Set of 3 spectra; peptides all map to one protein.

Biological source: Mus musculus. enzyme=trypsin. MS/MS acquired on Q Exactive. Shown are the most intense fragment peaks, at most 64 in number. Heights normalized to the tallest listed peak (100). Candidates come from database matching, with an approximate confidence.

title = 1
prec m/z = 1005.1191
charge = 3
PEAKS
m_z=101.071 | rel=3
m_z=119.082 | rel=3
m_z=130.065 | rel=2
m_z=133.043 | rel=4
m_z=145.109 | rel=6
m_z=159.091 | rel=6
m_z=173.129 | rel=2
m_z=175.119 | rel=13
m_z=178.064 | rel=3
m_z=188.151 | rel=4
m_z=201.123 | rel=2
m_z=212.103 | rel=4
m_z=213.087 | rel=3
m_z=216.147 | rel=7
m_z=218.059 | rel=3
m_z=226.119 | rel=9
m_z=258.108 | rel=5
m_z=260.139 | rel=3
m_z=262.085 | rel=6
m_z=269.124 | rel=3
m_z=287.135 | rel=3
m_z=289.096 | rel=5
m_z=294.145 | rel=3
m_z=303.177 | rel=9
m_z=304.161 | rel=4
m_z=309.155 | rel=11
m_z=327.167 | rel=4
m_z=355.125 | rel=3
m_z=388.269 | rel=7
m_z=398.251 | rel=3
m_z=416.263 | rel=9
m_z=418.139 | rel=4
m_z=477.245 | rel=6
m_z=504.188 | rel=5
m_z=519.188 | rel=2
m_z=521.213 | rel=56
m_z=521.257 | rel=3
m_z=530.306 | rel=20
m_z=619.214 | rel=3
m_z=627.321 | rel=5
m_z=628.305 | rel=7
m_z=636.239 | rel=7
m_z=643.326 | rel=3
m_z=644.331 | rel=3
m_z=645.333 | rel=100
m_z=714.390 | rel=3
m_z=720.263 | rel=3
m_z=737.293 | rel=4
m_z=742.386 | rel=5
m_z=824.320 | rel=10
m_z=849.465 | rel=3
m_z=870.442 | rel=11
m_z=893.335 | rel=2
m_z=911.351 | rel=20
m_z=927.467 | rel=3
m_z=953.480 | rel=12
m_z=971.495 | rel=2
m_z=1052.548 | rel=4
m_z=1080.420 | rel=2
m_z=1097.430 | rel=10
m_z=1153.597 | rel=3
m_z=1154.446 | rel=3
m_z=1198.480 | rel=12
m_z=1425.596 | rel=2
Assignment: (itraq4)-ASLNDPQTVTC(cam)QENLTWSSTN(deam)GC(cam)ER
ID confidence: confident, 99%
Alternative assignments: none found
Annotated peaks: 175.12 is y_1 +R | 304.16 is y_2 +E | 521.21 is y_4 +GC(cam) | 636.24 is y_5 +N(deam) | 737.29 is y_6 +T | 824.32 is y_7 +S | 911.35 is y_8 +S | 1097.43 is y_9 +W | 1198.48 is y_10 +T | 1425.60 is y_12 +NL | 216.15 is b_1 +(itraq4)-A | 303.18 is b_2 +S | 416.26 is b_3 +L | 530.31 is b_4 +N | 645.33 is b_5 +D | 742.39 is b_6 +P | 870.44 is b_7 +Q | 971.50 is b_8 +T | 287.14 is y_2-NH3 | 504.19 is y_4-NH3 | 619.21 is y_5-NH3 | 720.26 is y_6-NH3 | 893.34 is y_8-H2O | 398.25 is b_3-H2O | 627.32 is b_5-H2O | 628.31 is b_5-NH3 | 953.48 is b_8-H2O | 1052.55 is b_9-H2O | 1153.60 is b_10-H2O | 188.15 is a_1 | 388.27 is a_3 | 714.39 is a_6 | 173.13 is int(SL-CO) | 201.12 is int(SL) | 213.09 is int(DP) | 218.06 is int(GC(cam)) | 226.12 is int(PQ) | 258.11 is int(QE) | 262.09 is int(TC(cam)) | 289.10 is int(C(cam)Q) | 309.16 is int(PQT-H2O) | 327.17 is int(PQT) | 418.14 is int(C(cam)QE) | 519.19 is int(TC(cam)QE) | 101.07 is imm Q | 133.04 is imm C(cam) | 159.09 is imm W | 145.11 is tag ion

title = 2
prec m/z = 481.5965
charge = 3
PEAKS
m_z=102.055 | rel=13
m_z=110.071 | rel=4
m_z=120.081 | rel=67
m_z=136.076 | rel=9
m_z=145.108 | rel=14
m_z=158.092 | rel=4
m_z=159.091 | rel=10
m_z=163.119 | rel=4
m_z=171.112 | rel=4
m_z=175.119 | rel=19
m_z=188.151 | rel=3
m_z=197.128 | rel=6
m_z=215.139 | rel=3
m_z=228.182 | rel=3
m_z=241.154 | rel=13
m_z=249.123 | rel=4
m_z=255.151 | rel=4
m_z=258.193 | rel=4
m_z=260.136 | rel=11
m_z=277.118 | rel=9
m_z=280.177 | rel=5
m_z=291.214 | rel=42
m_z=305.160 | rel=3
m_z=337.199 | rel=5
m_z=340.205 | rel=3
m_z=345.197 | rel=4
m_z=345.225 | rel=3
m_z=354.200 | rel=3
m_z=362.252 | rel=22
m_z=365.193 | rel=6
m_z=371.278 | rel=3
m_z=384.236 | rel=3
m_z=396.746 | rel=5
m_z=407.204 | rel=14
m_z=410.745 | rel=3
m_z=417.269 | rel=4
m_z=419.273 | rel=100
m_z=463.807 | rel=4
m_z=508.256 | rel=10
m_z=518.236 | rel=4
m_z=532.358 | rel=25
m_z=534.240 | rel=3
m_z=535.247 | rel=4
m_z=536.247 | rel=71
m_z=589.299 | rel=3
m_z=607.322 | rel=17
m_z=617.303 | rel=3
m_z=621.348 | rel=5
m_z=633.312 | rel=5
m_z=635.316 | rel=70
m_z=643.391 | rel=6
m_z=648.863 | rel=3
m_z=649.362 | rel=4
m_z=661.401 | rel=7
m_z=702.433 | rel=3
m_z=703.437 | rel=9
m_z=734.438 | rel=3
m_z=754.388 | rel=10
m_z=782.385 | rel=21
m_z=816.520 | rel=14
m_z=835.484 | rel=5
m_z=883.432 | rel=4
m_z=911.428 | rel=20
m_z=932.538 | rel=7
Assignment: (itraq4)-N(deam)FEVFEIGAK(itraq4)
ID confidence: confident, 99%
Alternative assignments: none found
Annotated peaks: 291.21 is y_1 +K(itraq4) | 362.25 is y_2 +A | 419.27 is y_3 +G | 532.36 is y_4 +I | 661.40 is y_5 +E | 260.14 is b_1 +(itraq4)-N(deam) | 407.20 is b_2 +F | 536.25 is b_3 +E | 635.32 is b_4 +V | 782.39 is b_5 +F | 911.43 is b_6 +E | 345.23 is y_2-NH3 | 643.39 is y_5-H2O | 518.24 is b_3-H2O | 617.30 is b_4-H2O | 508.26 is a_3 | 607.32 is a_4 | 754.39 is a_5 | 883.43 is a_6 | 171.11 is int(IG) | 249.12 is int(FE-CO) | 277.12 is int(FE) | 102.06 is imm E | 120.08 is imm F | 145.11 is tag ion

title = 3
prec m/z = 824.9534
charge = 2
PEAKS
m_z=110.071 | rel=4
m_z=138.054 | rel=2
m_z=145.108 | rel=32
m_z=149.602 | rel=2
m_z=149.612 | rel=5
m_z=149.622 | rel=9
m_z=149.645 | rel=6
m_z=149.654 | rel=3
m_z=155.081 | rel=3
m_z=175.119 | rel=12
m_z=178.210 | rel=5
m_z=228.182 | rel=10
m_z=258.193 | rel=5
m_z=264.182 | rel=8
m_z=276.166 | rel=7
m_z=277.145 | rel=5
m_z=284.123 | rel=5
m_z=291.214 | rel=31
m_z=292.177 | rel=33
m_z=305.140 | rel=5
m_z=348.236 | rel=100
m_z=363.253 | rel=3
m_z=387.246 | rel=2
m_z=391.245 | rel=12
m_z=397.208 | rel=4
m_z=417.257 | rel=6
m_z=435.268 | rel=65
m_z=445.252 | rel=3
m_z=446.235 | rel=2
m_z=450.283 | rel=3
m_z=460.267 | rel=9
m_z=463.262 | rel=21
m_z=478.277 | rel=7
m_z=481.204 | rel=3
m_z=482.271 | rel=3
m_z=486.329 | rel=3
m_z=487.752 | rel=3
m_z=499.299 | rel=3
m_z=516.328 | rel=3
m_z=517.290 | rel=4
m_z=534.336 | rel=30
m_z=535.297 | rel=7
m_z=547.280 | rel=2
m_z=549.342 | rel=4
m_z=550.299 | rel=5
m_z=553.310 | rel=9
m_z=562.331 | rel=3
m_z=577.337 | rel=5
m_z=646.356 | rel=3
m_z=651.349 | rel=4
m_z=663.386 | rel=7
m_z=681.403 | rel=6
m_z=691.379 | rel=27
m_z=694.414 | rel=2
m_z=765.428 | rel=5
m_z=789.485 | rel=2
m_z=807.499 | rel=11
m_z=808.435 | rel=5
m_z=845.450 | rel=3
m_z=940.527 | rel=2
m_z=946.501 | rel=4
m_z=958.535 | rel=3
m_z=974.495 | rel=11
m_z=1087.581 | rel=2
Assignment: (itraq4)-C(cam)K(itraq4)NPGELVN(deam)GK(itraq4)
ID confidence: confident, 99%
Alternative assignments: none found
Annotated peaks: 291.21 is y_1 +K(itraq4) | 348.24 is y_2 +G | 463.26 is y_3 +N(deam) | 562.33 is y_4 +V | 958.54 is y_8 | 305.14 is b_1 +(itraq4)-C(cam) | 577.34 is b_2 +K(itraq4) | 691.38 is b_3 +N | 845.45 is b_5 +PG | 974.50 is b_6 +E | 487.75 is b_6(2+) | 1087.58 is b_7 +L | 445.25 is y_3-H2O | 446.24 is y_3-NH3 | 940.53 is y_8-H2O | 277.15 is a_1 | 549.34 is a_2 | 663.39 is a_3 | 946.50 is a_6 | 155.08 is int(PG) | 284.12 is int(PGE) | 387.25 is int(K(itraq4)N) | 397.21 is int(PGEL) | 145.11 is tag ion

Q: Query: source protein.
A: Zona pellucida sperm-binding protein 3 receptor (Zp3r, Q60736).

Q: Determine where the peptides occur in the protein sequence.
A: CKNPGELVNGK (96-106), NFEVFEIGAK (303-312), ASLNDPQTVTCQENLTWSSTNGCER (323-347).

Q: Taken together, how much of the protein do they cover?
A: 46 of 579 amino acid residues (8%).